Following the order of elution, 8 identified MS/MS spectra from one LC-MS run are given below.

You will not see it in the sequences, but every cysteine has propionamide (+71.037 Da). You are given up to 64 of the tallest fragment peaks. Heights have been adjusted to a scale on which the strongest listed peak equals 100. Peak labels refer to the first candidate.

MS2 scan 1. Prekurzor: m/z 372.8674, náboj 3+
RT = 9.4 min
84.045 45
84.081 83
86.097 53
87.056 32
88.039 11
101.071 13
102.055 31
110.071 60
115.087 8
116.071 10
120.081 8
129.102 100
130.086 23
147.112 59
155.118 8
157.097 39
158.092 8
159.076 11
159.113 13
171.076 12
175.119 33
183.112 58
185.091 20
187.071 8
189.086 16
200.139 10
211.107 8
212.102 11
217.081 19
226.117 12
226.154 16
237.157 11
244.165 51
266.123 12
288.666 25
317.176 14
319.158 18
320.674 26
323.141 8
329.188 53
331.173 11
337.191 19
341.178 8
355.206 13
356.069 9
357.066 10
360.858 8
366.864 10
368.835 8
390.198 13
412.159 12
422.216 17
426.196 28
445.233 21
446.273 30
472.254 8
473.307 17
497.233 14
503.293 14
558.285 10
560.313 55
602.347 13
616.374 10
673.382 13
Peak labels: 147.112 y1+ | 244.165 y2+ | 473.307 y4+ | 237.157 y4++ | 602.347 y5+ | 673.382 y6+ | 445.233 y8++ | 129.102 y1-H2O+ | 130.086 y1-NH3+ | 226.154 y2-H2O+ | 211.107 b2-NH3+ | 426.196 b4-H2O+ | 497.233 b5-H2O+ | 101.071 a1+ | 200.139 a2+ | 366.864 parent-H2O+++ | 84.045 immonium E-H2O | 84.081 immonium K-NH3 | 88.039 immonium D | 102.055 immonium E
Peptide call: QVTDAETKPK
Estimated confidence: secure, 99%
Mods: none; Molecular formula: C47H81N13O18; Mass error: -1.7 ppm; From protein: Mitotic checkpoint protein BUB3 (BUB3, Q1JQB2)

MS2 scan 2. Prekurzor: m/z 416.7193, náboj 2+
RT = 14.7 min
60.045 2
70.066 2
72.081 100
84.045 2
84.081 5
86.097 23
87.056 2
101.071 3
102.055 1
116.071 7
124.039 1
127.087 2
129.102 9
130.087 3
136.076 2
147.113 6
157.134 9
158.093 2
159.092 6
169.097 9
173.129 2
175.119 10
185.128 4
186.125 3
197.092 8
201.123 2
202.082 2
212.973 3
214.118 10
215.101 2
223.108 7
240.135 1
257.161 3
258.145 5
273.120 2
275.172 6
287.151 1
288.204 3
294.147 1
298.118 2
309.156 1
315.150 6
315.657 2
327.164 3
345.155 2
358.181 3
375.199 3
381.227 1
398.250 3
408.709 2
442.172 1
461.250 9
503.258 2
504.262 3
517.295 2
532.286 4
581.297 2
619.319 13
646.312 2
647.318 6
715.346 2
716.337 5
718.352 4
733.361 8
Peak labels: 147.113 y1+ | 275.172 y2+ | 461.250 y3+ | 532.286 y4+ | 619.319 y5+ | 733.361 y6+ | 214.118 b2+ | 129.102 y1-H2O+ | 130.087 y1-NH3+ | 257.161 y2-H2O+ | 258.145 y2-NH3+ | 715.346 y6-H2O+ | 716.337 y6-NH3+ | 358.181 y6-H2O++ | 197.092 b2-NH3+ | 186.125 a2+ | 202.082 int(NS) | 273.120 int(NSA) | 345.155 int(SAW) | 60.045 immonium S | 72.081 immonium V | 84.045 immonium Q-NH3 | 84.081 immonium K-NH3 | 87.056 immonium N | 101.071 immonium Q | 159.092 immonium W
Peptide call: VNSAWQK
Estimated confidence: secure, 99%
Mods: none; Molecular formula: C37H57N11O11; Mass error: +0.2 ppm; From protein: Pyridoxal phosphate homeostasis protein (PLPBP, Q3T0G5)

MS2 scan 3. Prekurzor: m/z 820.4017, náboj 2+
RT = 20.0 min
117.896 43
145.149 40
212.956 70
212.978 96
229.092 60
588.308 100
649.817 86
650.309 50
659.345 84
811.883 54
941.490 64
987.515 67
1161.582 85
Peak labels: 588.308 y6+ | 659.345 y7+ | 987.515 y10+ | 649.817 y12++ | 229.092 b2+ | 811.883 parent-NH3++
Peptide call: NNIHCNTIAPTAGSR
Estimated confidence: probable, 90%
Mods: only the fixed ones; Molecular formula: C66H110N24O23S; Mass error: -0.5 ppm

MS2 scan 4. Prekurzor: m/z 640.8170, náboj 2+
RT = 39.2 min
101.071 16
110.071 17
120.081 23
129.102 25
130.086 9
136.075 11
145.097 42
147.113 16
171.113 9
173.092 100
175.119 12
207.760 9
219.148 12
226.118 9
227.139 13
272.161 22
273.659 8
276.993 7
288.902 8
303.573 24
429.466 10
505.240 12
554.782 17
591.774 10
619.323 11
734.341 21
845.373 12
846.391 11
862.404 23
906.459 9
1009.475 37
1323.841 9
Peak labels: 147.113 y1+ | 619.323 y5+ | 734.341 y6+ | 862.404 y7+ | 1009.475 y8+ | 505.240 y8++ | 554.782 y9++ | 173.092 b2+ | 272.161 b3+ | 129.102 y1-H2O+ | 130.086 y1-NH3+ | 845.373 y7-NH3+ | 145.097 a2+ | 171.113 int(AV) | 101.071 immonium Q | 110.071 immonium H | 120.081 immonium F
Peptide call: TAVFQDFTHSK
Estimated confidence: secure, 99%
Mods: none; Molecular formula: C58H85N15O18; Mass error: -0.2 ppm; From protein: ATP-dependent RNA helicase (DDX31, A0AAA9RRF7)

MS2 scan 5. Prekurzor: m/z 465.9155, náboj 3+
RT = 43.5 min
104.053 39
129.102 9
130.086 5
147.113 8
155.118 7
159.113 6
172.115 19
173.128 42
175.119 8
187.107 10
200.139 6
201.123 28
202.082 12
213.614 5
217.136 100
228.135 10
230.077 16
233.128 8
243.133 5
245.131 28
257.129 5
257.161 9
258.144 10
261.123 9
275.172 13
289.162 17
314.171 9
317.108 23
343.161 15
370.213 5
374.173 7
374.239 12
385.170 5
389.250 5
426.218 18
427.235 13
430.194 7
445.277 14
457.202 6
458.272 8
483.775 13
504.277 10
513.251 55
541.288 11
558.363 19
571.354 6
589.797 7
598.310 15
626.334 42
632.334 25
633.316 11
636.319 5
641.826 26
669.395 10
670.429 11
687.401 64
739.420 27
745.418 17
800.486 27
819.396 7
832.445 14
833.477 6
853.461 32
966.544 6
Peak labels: 147.113 y1+ | 374.239 y4+ | 739.420 y7+ | 370.213 y7++ | 966.544 y9+ | 483.775 y9++ | 541.288 y10++ | 430.194 b4+ | 129.102 y1-H2O+ | 130.086 y1-NH3+ | 385.170 b7-NH3++
Peptide call: SQVDRAEVHAGVK
Estimated confidence: probable, 85%
Other possibilities: none of these (outside chance, 15%)
Mods: none; Molecular formula: C58H98N20O20; Mass error: -1.4 ppm

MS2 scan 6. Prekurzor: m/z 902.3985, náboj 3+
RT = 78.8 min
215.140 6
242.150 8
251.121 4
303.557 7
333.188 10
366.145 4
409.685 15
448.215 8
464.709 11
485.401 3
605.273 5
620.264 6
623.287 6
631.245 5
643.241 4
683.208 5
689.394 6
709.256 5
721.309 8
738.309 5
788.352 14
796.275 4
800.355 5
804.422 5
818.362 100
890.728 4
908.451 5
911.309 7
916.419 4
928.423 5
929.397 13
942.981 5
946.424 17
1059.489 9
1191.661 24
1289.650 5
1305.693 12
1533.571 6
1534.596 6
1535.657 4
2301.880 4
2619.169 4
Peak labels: 333.188 y3+ | 448.215 y4+ | 620.264 y6+ | 721.309 y7+ | 818.362 y8+ | 409.685 y8++ | 946.424 y9+ | 1059.489 y10+ | 366.145 b3+ | 623.287 b6+ | 738.309 b7+ | 1533.571 b14+ | 800.355 y8-H2O+ | 928.423 y9-H2O+ | 929.397 y9-NH3+ | 464.709 y9-H2O++ | 788.352 y15-NH3++ | 605.273 b6-H2O+ | 251.121 a2+ | 242.150 int(LQ)
Peptide call: MFSSGIDLM(ox)DM(ox)ASDLLQPTGDDSAR
Estimated confidence: probable, 90%
Mods: oxidation on M9 and oxidation on M11; Molecular formula: C110H177N29O44S3; Mass error: +2.6 ppm; From protein: Delta(3,5)-Delta(2,4)-dienoyl-CoA isomerase, mitochondrial (ECH1, A0A3Q1LZE5)

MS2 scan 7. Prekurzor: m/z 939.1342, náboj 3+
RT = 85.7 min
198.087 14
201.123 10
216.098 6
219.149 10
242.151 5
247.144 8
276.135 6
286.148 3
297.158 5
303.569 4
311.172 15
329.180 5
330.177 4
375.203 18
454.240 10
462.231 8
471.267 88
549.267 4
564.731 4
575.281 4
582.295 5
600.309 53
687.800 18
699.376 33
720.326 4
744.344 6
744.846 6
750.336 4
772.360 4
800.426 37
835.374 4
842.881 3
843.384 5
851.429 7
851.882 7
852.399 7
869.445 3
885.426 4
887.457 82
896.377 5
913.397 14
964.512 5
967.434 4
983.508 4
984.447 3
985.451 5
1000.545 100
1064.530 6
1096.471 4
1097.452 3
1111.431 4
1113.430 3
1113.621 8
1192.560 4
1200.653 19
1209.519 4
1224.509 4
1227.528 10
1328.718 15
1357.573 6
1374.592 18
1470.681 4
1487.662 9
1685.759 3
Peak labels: 471.267 y4+ | 600.309 y5+ | 699.376 y6+ | 800.426 y7+ | 887.457 y8+ | 1000.545 y9+ | 1113.621 y10+ | 1200.653 y11+ | 1328.718 y12+ | 247.144 b2+ | 375.203 b3+ | 462.231 b4+ | 549.267 b5+ | 750.336 b7+ | 913.397 b8+ | 984.447 b9+ | 1227.528 b11+ | 1374.592 b12+ | 1487.662 b13+ | 286.148 y2-NH3+ | 454.240 y4-NH3+ | 582.295 y5-H2O+ | 869.445 y8-H2O+ | 983.508 y9-NH3+ | 896.377 b8-NH3+ | 1096.471 b10-NH3+ | 1209.519 b11-H2O+ | 1357.573 b12-NH3+ | 1685.759 b15-NH3+ | 219.149 a2+ | 198.087 int(QS-H2O) | 201.123 int(SI) | 216.098 int(QS) | 242.151 int(IQ) | 276.135 int(FQ) | 297.158 int(PAQ) | 311.172 int(IQS-H2O) | 329.180 int(IQS)
Peptide call: VFQSSSNYAENFIQSIISTVEPAQR
Estimated confidence: secure, 99%
Mods: none; Molecular formula: C124H191N33O42; Mass error: -0.6 ppm; From protein: Phosphoglucomutase-1 (PGM1, Q08DP0)

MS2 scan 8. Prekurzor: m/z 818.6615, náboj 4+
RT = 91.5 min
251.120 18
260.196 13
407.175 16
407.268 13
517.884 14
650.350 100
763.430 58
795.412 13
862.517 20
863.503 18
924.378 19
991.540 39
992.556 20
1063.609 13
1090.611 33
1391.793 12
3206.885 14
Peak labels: 260.196 y2+ | 407.268 y3+ | 650.350 y6+ | 763.430 y7+ | 862.517 y8+ | 991.540 y9+ | 1090.611 y10+ | 1391.793 y13+ | 407.175 b3+ | 924.378 b10+ | 251.120 a2+
Peptide call: MFQSTAGSGGVQEDALMAVSTLVEVLGGEFLK
Estimated confidence: probable, 90%
Mods: none; Molecular formula: C143H231N35O48S2; Mass error: +0.5 ppm; From protein: Importin subunit beta-1 (KPNB1, E1BFV0)

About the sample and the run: The sample was taken from Bos taurus. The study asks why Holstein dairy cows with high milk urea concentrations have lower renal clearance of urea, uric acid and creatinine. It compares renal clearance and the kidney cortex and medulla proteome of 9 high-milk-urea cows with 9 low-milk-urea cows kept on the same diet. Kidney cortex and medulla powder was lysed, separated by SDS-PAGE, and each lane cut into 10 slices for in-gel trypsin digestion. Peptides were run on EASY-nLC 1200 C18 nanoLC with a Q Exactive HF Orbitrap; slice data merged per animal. The proteins were cleaved with trypsin. Run on Q Exactive HF.